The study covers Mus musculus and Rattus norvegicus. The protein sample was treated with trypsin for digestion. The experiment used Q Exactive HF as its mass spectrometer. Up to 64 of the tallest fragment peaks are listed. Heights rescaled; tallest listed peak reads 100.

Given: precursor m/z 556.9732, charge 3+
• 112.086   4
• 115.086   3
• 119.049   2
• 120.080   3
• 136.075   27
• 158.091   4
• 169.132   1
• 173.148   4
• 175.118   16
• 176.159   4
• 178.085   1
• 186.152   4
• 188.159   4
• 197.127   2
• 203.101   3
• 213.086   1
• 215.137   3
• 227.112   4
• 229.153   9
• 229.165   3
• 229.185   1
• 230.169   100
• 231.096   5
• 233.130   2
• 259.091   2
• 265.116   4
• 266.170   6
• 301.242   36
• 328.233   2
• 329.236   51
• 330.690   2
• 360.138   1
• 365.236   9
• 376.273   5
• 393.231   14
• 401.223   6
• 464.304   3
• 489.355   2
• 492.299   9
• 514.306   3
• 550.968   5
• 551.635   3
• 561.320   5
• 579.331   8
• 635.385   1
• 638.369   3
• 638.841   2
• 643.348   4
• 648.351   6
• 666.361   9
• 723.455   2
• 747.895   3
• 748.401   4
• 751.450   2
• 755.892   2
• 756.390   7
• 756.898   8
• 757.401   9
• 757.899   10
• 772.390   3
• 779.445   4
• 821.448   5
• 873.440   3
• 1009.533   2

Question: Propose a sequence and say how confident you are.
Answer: [TMT6plex]-YVSSLTEEISRR
Est. probability: 99%

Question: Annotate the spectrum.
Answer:
y1+: 175.118
y4++: 266.170
y5++: 330.690
y11++: 638.841
b1+: 393.231
b2+: 492.299
b3+: 579.331
b4+: 666.361
b5+: 779.445
b7+: 1009.533
b11++: 747.895
y1-NH3+: 158.091
y3-NH3+: 401.223
y4-NH3+: 514.306
y5-NH3+: 643.348
y6-NH3+: 772.390
y7-NH3+: 873.440
b3-H2O+: 561.320
b4-H2O+: 648.351
a1+: 365.236
a2+: 464.304
a4+: 638.369
a5+: 751.450
prec-H2O+++: 550.968
int(TEE): 360.138
imm R-NH3: 112.086
imm Y: 136.075
whole tag: 230.169
b11++ M+1: 748.401

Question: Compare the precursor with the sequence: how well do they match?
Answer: The error is -4.1 ppm relative to the theoretical m/z of 556.9755.

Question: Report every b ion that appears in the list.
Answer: b1, b2, b3, b4, b5, b7 and b11.